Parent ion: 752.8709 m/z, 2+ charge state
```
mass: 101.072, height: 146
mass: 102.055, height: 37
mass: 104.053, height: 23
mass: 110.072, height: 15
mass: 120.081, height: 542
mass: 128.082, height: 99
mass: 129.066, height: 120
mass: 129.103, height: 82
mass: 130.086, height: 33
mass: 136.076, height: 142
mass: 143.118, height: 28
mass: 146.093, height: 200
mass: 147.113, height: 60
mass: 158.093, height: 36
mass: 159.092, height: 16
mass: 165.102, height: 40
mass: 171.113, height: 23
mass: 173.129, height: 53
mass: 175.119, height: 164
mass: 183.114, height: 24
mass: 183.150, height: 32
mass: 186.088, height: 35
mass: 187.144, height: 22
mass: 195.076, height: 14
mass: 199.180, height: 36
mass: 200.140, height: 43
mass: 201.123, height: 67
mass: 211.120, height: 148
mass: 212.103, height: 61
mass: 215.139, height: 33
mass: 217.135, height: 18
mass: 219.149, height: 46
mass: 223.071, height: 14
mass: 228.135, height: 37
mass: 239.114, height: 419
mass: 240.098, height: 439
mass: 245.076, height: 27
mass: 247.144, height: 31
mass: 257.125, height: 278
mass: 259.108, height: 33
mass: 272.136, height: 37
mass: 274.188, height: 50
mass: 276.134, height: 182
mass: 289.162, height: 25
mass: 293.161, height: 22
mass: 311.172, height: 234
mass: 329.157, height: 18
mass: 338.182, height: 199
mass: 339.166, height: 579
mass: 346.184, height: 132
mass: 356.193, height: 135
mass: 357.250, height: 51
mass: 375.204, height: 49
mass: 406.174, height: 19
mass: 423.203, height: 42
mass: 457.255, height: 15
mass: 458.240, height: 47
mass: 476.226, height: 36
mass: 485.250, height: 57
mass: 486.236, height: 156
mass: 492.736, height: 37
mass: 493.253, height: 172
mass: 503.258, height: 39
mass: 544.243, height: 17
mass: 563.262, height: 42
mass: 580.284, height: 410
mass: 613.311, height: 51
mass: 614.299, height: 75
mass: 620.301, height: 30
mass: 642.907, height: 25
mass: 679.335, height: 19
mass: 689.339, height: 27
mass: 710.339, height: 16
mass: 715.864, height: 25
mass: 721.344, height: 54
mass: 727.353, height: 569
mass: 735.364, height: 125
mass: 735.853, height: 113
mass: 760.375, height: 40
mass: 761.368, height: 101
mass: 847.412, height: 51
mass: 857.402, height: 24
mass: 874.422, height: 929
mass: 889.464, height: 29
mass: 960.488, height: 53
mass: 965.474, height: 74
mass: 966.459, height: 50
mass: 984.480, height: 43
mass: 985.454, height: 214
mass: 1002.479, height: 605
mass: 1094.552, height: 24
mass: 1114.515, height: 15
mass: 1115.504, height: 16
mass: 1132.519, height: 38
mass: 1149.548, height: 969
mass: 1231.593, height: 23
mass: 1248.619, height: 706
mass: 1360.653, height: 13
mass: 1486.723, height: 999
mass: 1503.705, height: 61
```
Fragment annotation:
101.072 a1
120.081 imm F
158.093 y1-NH3
175.119 y1
200.140 internal QV-CO
219.149 internal VF-CO
228.135 internal QV
239.114 b2-H2O
240.098 b2-NH3
247.144 internal VF
257.125 b2
272.136 y2-NH3
276.134 internal FQ
289.162 y2
329.157 y3-NH3
338.182 b3-H2O
339.166 b3-NH3
346.184 y3
356.193 b3
375.204 internal QVF
406.174 internal SFGN
423.203 internal FQF
476.226 y4-NH3
485.250 b4-H2O
486.236 b4-NH3
492.736 y8-H2O 2+
493.253 y4
503.258 b4
563.262 y5-NH3
580.284 y5
613.311 b5-H2O
614.299 b5-NH3
727.353 y6
760.375 b6-H2O
761.368 b6-NH3
857.402 y7-NH3
874.422 y7
985.454 y8-NH3
1002.479 y8
1132.519 y9-NH3
1149.548 y9
1231.593 y10-NH3
1248.619 y10
Hits:
- QQVFQFFSFGNR, 0.99
Modifications: none
Elemental formula: C71H97N19O18
Monoisotopic mass: 1503.7259 Da
Precursor mass error: +0.9 ppm
Bonds covered: 10 of 11
Species: Trypanosoma brucei
Precursor neutral mass: 1503.727 Da
Order not shown by the fragments: none

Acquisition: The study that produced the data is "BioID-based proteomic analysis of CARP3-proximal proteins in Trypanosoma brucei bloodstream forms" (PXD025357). The sample was obtained from Trypanosoma brucei. Enzyme used for proteolysis: trypsin. Instrument: Q Exactive. Charge deconvolution was applied to those fragments whose charge was readable.